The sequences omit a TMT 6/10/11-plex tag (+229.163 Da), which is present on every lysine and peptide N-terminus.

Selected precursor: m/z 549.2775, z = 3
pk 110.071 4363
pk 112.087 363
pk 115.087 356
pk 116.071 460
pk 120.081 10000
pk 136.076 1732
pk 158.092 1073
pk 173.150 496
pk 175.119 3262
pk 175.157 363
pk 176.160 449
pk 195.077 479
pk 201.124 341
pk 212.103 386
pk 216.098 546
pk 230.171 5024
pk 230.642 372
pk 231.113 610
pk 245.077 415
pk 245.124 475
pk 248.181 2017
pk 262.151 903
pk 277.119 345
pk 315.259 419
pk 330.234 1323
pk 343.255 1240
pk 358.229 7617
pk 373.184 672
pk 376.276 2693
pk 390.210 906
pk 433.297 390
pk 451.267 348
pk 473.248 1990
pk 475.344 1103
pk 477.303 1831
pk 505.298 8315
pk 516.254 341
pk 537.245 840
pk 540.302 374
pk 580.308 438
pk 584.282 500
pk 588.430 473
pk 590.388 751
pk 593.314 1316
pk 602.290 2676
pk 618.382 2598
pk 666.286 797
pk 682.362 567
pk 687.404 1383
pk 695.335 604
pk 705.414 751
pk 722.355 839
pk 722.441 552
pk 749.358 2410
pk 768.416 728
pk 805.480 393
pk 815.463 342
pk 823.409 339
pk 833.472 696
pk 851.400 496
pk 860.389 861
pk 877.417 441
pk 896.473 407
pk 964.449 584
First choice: QFLSQFEM[Oxidation]QSR
Probability correct: 99%
Elemental formula: C69[13C]4H113N18[15N]O22S; Precursor mass error: -1.6 ppm; Matched intensity: 69%; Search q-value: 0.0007; Protein match: Cleavage and polyadenylation specificity factor subunit 6 (CPSF6, Q16630); Position in protein: 162-172; Species: Homo sapiens; Observed mass: 1644.811 Da; Stretches of unproven order: none
Peak annotations:
pk 110.071 4363 (unassigned)
pk 112.087 363 (imm. R-NH3)
pk 115.087 356 (unassigned)
pk 116.071 460 (unassigned)
pk 120.081 10000 (imm. F)
pk 136.076 1732 (unassigned)
pk 158.092 1073 (y1-NH3)
pk 173.150 496 (unassigned)
pk 175.119 3262 (y1)
pk 175.157 363 (unassigned)
pk 176.160 449 (unassigned)
pk 195.077 479 (unassigned)
pk 201.124 341 (int(LS))
pk 212.103 386 (unassigned)
pk 216.098 546 (int(SQ))
pk 230.171 5024 (whole tag)
pk 230.642 372 (unassigned)
pk 231.113 610 (unassigned)
pk 245.077 415 (unassigned)
pk 245.124 475 (y2-NH3)
pk 248.181 2017 (unassigned)
pk 262.151 903 (y2)
pk 277.119 345 (int(FE))
pk 315.259 419 (unassigned)
pk 330.234 1323 (a1)
pk 343.255 1240 (unassigned)
pk 358.229 7617 (b1)
pk 373.184 672 (y3-NH3)
pk 376.276 2693 (unassigned)
pk 390.210 906 (y3)
pk 433.297 390 (unassigned)
pk 451.267 348 (unassigned)
pk 473.248 1990 (y4-CH4SO)
pk 475.344 1103 (unassigned)
pk 477.303 1831 (a2)
pk 505.298 8315 (b2)
pk 516.254 341 (unassigned)
pk 537.245 840 (y4)
pk 540.302 374 (unassigned)
pk 580.308 438 (unassigned)
pk 584.282 500 (unassigned)
pk 588.430 473 (unassigned)
pk 590.388 751 (a3)
pk 593.314 1316 (unassigned)
pk 602.290 2676 (y5-CH4SO)
pk 618.382 2598 (b3)
pk 666.286 797 (y5)
pk 682.362 567 (unassigned)
pk 687.404 1383 (b4-H2O)
pk 695.335 604 (unassigned)
pk 705.414 751 (b4)
pk 722.355 839 (unassigned)
pk 722.441 552 (unassigned)
pk 749.358 2410 (y6-CH4SO)
pk 768.416 728 (unassigned)
pk 805.480 393 (a5)
pk 815.463 342 (b5-H2O)
pk 823.409 339 (prec++)
pk 833.472 696 (b5)
pk 851.400 496 (unassigned)
pk 860.389 861 (unassigned)
pk 877.417 441 (y7-CH4SO)
pk 896.473 407 (unassigned)
pk 964.449 584 (y8-CH4SO)

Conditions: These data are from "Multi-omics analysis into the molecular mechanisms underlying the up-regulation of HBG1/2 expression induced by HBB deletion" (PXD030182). The sample material stems from Homo sapiens. Conditions of this sample: strain: HUDEP2; material: cells; mixed conditions: wild type and HBB knockout. Protein cleavage by trypsin. Spectra from LTQ Orbitrap, fragmentation method HCD.